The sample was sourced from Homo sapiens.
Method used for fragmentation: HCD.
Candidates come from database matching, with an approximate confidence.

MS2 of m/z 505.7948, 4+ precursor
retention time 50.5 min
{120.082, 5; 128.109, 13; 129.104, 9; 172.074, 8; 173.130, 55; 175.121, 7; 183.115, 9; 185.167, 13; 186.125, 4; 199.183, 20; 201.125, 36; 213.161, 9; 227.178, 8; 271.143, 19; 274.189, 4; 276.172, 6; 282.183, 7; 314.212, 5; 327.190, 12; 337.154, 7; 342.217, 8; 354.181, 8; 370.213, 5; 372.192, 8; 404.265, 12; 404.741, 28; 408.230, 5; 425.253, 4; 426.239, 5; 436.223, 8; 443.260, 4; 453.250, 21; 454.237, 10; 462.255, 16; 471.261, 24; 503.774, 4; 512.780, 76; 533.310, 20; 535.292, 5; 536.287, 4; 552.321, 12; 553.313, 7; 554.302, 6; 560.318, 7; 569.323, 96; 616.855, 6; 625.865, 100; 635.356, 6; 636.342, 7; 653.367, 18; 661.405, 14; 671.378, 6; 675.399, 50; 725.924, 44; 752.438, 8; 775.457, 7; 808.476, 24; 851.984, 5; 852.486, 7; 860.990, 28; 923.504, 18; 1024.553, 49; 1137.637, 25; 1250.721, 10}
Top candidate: VTVGNVTVIITDFKEKTR
Assignment confidence: very strong, 99%
Other contenders: none found
Monoisotopic mass: 2019.1364 Da; Intensity explained: 88%; Source protein: RING1 and YY1-binding protein (RYBP, Q8N488); Location: 161-178; Species: Homo sapiens
Ions assigned:
| m/z | ion |
|---|---|
| 175.121 | y1 |
| 276.172 | y2 |
| 404.265 | y3 |
| 533.310 | y4 |
| 661.405 | y5 |
| 808.476 | y6 |
| 404.741 | y6²⁺ |
| 923.504 | y7 |
| 462.255 | y7²⁺ |
| 1024.553 | y8 |
| 512.780 | y8²⁺ |
| 1137.637 | y9 |
| 569.323 | y9²⁺ |
| 1250.721 | y10 |
| 625.865 | y10²⁺ |
| 675.399 | y11²⁺ |
| 725.924 | y12²⁺ |
| 775.457 | y13²⁺ |
| 860.990 | y15²⁺ |
| 201.125 | b2 |
| 471.261 | b5 |
| 671.378 | b7 |
| 503.774 | y8-H2O²⁺ |
| 560.318 | y9-H2O²⁺ |
| 616.855 | y10-H2O²⁺ |
| 851.984 | y15-H2O²⁺ |
| 852.486 | y15-NH3²⁺ |
| 183.115 | b2-H2O |
| 282.183 | b3-H2O |
| 453.250 | b5-H2O |
| 454.237 | b5-NH3 |
| 552.321 | b6-H2O |
| 653.367 | b7-H2O |
| 752.438 | b8-H2O |
| 173.130 | a2 |
| 172.074 | internal GN |
| 185.167 | internal VI-CO |
| 199.183 | internal II-CO |
| 213.161 | internal VI |
| 227.178 | internal II |
| 271.143 | internal VGN |
| 314.212 | internal TVI |
| 370.213 | internal VGNV |
| 372.192 | internal TVGN |
| 120.082 | immonium F |